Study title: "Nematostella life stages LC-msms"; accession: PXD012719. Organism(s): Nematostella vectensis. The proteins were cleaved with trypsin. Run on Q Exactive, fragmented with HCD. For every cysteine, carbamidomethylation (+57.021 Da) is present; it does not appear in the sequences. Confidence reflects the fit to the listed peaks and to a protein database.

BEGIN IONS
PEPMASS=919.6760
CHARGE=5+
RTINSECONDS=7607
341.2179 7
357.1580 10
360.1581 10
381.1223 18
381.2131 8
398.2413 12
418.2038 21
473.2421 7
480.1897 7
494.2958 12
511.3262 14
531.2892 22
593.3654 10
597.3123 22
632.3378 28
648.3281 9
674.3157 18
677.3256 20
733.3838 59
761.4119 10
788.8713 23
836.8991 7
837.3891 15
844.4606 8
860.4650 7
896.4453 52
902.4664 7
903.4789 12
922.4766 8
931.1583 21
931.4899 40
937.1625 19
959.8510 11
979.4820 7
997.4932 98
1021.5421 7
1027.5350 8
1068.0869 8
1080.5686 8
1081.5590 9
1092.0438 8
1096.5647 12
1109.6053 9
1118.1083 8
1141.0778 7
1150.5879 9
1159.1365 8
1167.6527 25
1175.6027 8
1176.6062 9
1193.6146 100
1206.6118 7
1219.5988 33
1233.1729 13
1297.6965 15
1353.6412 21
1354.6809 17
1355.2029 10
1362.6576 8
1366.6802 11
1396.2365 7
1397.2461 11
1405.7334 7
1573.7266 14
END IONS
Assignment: GILNLVQISPRTKHENSVFTVMENTLVGYCPVTYTTLNER
Probability: 0.99
Modifications: only the fixed ones | Molecular formula: C202H325N55O63S2 | Calculated mass: 4593.3360 Da | Backbone bonds with an ion: 20 of 39 | Protein match: Vitellogenin (NEMVEDRAFT_v1g205229, A7S177) | Protein positions: 206-245
Assigned peaks: 1193.61 is y(10), 997.49 is y(8), 733.38 is y(6), 896.45 is y(7), 1219.60 is y(31) 3+, 632.34 is y(5), 1167.65 is b(21) 2+, 597.31 is y(10) 2+, 531.29 is y(4), 1353.64 is y(11), 418.20 is y(3), 677.33 is y(11) 2+, 937.16 is b(25) 3+, 381.12 is internal GYC, 1297.70 is b(23) 2+, 1573.73 is y(13), 511.33 is b(5), 1233.17 is b(22) 2+, 903.48 is b(24) 3+, 398.24 is b(4), 1096.56 is y(9), 494.30 is b(5)-NH3, 360.16 is internal VME, 357.16 is internal CPV, 593.37 is b(6)-NH3, 1176.61 is y(10)-H2O isotope, 1109.61 is b(20)-NH3 2+, 1118.11 is b(20) 2+, 1175.60 is y(10)-H2O, 381.21 is b(4)-NH3, 1159.14 is b(21)-NH3 2+, 480.19 is internal VGYC, 836.90 is y(14) 2+, 979.48 is y(8)-H2O, 341.22 is internal ILN, 1396.24 is b(25)-H2O 2+